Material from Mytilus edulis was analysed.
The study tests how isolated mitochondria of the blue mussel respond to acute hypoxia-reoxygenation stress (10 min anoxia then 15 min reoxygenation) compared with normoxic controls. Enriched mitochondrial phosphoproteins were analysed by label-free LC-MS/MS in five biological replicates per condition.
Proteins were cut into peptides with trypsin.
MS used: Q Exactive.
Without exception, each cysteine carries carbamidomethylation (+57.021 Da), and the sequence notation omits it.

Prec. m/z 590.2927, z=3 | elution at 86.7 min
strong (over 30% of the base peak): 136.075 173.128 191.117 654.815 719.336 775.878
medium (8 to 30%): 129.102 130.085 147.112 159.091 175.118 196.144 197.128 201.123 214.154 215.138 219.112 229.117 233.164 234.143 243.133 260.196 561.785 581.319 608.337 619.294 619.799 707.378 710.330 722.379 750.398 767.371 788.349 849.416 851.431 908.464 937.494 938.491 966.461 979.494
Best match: AFLEADRDGSGTLNFR (0.99)
Modifications: none
Precursor mass error: +1.3 ppm
Share of listed intensity explained: 59%
Bond coverage: 10 of 15
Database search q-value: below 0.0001
Annotated peaks: 175.118 is y1, 191.117 is a2, 197.128 is internal TL-H2O, 215.138 is internal TL, 219.112 is b2, 243.133 is internal LE, 561.785 is y10²⁺, 619.294 is y11²⁺, 619.799 is y11²⁺ isotope, 654.815 is y12²⁺, 707.378 is y6, 710.330 is y13-H2O²⁺, 719.336 is y13²⁺, 767.371 is y14-NH3²⁺, 775.878 is y14²⁺, 849.416 is y15²⁺, 851.431 is y8, 966.461 is y9